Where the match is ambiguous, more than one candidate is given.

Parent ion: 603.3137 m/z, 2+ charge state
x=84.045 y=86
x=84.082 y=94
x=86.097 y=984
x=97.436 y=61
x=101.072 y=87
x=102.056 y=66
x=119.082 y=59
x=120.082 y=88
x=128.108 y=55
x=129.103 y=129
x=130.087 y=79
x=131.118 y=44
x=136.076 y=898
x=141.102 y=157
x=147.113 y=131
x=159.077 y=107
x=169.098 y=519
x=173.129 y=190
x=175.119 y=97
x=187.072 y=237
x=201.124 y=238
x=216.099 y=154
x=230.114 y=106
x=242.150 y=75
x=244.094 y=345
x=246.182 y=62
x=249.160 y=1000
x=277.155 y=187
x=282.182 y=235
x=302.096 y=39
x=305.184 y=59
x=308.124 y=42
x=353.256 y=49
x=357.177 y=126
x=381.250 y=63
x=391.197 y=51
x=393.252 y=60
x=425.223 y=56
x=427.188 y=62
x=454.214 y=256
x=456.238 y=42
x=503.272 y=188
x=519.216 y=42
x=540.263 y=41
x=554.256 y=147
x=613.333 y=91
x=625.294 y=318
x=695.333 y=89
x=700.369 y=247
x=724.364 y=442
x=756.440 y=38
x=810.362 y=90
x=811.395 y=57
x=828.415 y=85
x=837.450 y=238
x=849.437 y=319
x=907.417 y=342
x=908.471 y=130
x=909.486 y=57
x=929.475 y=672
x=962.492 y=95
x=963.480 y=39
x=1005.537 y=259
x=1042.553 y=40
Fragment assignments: 249.160 [a2] | 86.097 [immonium L/I] | 136.076 [immonium Y] | 929.475 [y8] | 700.369 [y6] | 277.155 [b2] | 216.099 [internal-QS] | 147.113 [y1] | 129.103 [y1-18] | 230.114 [internal-TQ] | 84.082 [immonium K-17] | 613.333 [y5] | 120.082 [immonium F] | 101.072 [immonium Q] | 84.045 [immonium Q-17] | 828.415 [y7] | 130.087 [y1-17] | 246.182 [y2] | 393.252 [y3] | 811.395 [y7-17] | 456.238 [y8-18^2+] | 308.124 [internal-SGY] | 1042.553 [y9]
Sequence: YITQSGYFVK (99%)
Formula: C58H84N12O16
Monoisotopic mass: 1204.6128 Da
Matched intensity: 47%
Bond coverage: 8 of 9
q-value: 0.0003
Taxon: Mus musculus
Stretches of unproven order: G6-Y7
Probably mixed in: VTPAIVAYSER/2 at m/z 603.33, with 175.119 [y1] | 201.124 [b2] | 391.197 [y3] | 554.256 [y4] | 625.294 [y5] | 724.364 [y6] | 837.450 [y7] | 1005.537 [y9]

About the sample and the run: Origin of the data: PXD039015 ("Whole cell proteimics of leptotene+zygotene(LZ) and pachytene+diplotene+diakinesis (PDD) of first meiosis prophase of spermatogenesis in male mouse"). The biological material was derived from Mus musculus. Protein cleavage by trypsin. Tandem mass spectra were obtained on Q Exactive Plus by means of HCD fragmentation.